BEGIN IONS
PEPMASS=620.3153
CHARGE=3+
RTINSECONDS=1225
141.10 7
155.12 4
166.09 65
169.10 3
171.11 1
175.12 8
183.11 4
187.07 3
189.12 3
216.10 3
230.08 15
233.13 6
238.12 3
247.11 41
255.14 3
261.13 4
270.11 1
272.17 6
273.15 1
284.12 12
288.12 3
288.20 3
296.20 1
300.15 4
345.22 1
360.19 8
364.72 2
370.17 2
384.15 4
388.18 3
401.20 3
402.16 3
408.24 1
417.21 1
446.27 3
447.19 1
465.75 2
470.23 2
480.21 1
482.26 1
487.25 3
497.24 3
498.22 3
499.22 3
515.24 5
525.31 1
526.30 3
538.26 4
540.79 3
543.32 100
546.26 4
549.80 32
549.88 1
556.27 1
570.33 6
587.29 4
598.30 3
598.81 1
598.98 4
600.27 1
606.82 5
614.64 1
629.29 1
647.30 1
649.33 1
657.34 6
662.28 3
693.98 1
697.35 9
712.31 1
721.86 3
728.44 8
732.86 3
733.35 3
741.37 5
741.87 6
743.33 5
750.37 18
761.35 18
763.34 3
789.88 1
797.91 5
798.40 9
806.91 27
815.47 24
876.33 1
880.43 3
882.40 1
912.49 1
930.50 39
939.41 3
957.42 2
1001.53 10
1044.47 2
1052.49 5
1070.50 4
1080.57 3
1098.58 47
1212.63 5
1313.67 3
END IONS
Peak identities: 1098.58 -> y11 | 247.11 -> b2 | 930.50 -> y9 | 549.80 -> y11²⁺ | 806.91 -> y16²⁺ | 815.47 -> y8 | 761.35 -> b7 | 750.37 -> y15²⁺ | 284.12 -> internal-PAD | 1001.53 -> y10 | 697.35 -> b7-CH4SO | 798.40 -> y16-NH3²⁺ | 728.44 -> y7 | 360.19 -> b3 | 141.10 -> internal-PA-CO | 741.87 -> y15-NH3²⁺ | 657.34 -> y13²⁺ | 233.13 -> internal-M[Oxidation]L-CO | 1212.63 -> y12 | 606.82 -> y12²⁺ | 797.91 -> y16-H2O²⁺ | 743.33 -> b7-H2O | 741.37 -> y15-H2O²⁺ | 183.11 -> b2-CH4SO | 261.13 -> internal-M[Oxidation]L | 300.15 -> internal-LGE | 587.29 -> y17³⁺ | 598.98 -> precursor-CH4SO³⁺ | 546.26 -> b5 | 446.27 -> y4 | 733.35 -> a7 | 216.10 -> internal-TN | 880.43 -> y17²⁺ | 402.16 -> internal-GETN | 540.79 -> y11-H2O²⁺ | 598.30 -> y12-NH3²⁺ | 401.20 -> internal-LGET | 1313.67 -> y13 | 288.12 -> internal-GET | 1080.57 -> y11-H2O | 721.86 -> y14²⁺ | 169.10 -> internal-PA | 187.07 -> internal-GE | 465.75 -> y9²⁺ | 364.72 -> y7²⁺ | 1044.47 -> b10 | 912.49 -> y9-H2O | 296.20 -> b3-CH4SO | 171.11 -> internal-LG | 447.19 -> internal-M[Oxidation]LGE | 629.29 -> b6-H2O | 270.11 -> internal-GET-H2O | 647.30 -> b6 | 614.64 -> precursor-NH3³⁺ | 417.21 -> b4 | 482.26 -> b5-CH4SO | 408.24 -> y8²⁺ | 345.22 -> y3
Putative IDs:
* VM[Oxidation]LGETNPADSKPGTIRG (60%)
* VM[Oxidation]LGETNPADSKGPTIRG (35%)
The order of two neighbouring residues is in doubt.

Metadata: Sample source (organism): Homo sapiens. Protein amino groups acetylated, ubiquitin removed by USP2 catalytic core, freed lysine amines chemically tagged; ubiquitinated peptides isolated by COFRADIC fractionation; LC-MS/MS on Q Exactive. Fragmentation technique: HCD.